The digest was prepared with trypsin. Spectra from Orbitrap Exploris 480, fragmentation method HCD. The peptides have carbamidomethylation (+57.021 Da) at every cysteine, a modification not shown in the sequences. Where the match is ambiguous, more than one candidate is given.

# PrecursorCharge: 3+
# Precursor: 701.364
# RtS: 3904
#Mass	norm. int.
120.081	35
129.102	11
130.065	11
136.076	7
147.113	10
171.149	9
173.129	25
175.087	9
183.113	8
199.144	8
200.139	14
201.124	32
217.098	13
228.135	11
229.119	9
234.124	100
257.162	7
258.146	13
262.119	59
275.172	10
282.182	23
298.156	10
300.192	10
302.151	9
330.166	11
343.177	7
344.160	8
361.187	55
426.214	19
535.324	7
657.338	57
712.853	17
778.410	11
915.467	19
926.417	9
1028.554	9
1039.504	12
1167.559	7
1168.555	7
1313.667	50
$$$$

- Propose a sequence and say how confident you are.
  NFVVTVEPGMLHQDFIQK (very strong, 99%)

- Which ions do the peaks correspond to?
  y1	147.113
y2	275.172
y4	535.324
y6	778.410
y7	915.467
y8	1028.554
y11	1313.667
y11 2+	657.338
b2	262.119
b3	361.187
y1-H2O	129.102
y2-H2O	257.162
y2-NH3	258.146
y12-H2O 2+	712.853
b3-H2O	343.177
b3-NH3	344.160
a2	234.124
int(VV-CO)	171.149
int(VT-CO)	173.129
int(VT-H2O)	183.113
int(VV)	199.144
int(VT)	201.124
int(VE)	229.119
int(VVT-H2O)	282.182
int(VVT)	300.192
int(GML)	302.151
int(TVE)	330.166
immonium F	120.081

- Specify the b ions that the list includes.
  b2 and b3.

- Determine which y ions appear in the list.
  y1, y2, y4, y6, y7, y8 and y11.

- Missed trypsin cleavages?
  Zero missed sites.